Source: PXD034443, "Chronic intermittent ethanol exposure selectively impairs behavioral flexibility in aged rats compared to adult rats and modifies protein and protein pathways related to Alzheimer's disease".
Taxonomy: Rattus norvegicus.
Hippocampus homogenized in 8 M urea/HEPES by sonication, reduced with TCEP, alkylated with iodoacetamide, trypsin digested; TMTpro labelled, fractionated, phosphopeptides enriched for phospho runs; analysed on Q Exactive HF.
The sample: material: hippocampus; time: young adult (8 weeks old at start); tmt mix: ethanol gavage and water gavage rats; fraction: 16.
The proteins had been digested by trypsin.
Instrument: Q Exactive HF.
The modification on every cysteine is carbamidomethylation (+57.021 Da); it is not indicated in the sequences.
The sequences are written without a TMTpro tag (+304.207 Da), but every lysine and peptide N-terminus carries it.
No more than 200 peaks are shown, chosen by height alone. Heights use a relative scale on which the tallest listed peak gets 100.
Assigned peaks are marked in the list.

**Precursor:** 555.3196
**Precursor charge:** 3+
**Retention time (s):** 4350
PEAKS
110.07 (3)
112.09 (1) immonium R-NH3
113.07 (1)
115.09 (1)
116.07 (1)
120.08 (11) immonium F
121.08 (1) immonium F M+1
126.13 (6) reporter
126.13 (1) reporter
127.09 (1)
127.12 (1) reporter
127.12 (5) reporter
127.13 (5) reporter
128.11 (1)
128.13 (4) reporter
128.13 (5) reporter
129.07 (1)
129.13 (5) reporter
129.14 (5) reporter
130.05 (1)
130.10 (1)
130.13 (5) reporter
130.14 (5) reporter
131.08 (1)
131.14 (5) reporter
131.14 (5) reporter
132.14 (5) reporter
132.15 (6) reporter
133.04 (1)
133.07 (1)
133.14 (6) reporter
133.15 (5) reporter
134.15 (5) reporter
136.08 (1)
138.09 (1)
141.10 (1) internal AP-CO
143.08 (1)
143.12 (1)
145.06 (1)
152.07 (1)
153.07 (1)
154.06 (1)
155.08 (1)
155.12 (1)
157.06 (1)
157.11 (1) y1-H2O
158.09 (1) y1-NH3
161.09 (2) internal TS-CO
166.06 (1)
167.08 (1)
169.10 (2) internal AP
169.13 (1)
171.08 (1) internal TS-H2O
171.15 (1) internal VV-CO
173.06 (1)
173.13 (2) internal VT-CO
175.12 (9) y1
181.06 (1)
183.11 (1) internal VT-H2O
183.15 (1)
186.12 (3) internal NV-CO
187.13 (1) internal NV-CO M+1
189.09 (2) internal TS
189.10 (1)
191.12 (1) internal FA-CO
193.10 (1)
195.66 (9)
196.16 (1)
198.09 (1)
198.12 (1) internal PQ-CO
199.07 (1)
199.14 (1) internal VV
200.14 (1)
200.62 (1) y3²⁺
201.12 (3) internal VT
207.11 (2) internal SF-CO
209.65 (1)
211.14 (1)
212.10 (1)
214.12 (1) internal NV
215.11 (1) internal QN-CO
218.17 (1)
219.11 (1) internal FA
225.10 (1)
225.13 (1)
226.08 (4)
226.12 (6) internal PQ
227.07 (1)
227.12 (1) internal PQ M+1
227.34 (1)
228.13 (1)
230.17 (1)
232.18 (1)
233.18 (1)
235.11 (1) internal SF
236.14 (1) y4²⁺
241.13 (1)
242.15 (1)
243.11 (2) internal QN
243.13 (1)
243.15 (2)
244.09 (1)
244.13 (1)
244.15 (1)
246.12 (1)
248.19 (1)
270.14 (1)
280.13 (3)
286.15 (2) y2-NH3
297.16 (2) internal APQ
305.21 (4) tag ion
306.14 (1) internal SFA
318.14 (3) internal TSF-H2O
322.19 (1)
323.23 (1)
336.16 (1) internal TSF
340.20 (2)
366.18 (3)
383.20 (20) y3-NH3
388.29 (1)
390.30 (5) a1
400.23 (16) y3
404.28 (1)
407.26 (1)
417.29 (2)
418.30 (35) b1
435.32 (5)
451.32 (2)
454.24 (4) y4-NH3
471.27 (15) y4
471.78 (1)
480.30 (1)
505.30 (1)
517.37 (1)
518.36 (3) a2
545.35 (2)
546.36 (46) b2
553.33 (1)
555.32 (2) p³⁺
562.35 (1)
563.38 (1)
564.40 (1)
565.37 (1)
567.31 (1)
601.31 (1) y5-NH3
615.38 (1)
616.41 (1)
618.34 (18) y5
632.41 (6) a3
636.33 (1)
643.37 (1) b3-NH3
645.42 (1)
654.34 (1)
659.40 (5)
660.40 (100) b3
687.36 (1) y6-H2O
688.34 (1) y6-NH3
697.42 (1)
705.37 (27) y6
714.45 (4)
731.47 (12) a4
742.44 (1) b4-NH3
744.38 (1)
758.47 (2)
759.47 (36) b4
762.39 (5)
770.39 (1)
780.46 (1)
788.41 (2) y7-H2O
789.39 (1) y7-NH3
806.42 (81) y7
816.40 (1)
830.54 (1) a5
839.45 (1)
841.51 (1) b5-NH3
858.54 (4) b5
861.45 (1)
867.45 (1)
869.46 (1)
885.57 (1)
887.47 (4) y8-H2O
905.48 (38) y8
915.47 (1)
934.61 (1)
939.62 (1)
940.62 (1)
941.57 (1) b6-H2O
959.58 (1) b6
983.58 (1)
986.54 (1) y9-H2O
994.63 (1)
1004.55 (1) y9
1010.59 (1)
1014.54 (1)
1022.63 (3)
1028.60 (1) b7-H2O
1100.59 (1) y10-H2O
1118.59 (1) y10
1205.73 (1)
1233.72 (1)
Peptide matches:
1. IQNVVTSFAPQR | very high
Mods: only the fixed ones
Calculated mass: 1662.9378 Da
Precursor mass error: -0.5 ppm
Intensity explained: 85%
Cleavages seen: 10 of 11
Taxon: Rattus norvegicus
Neutral mass: 1662.937 Da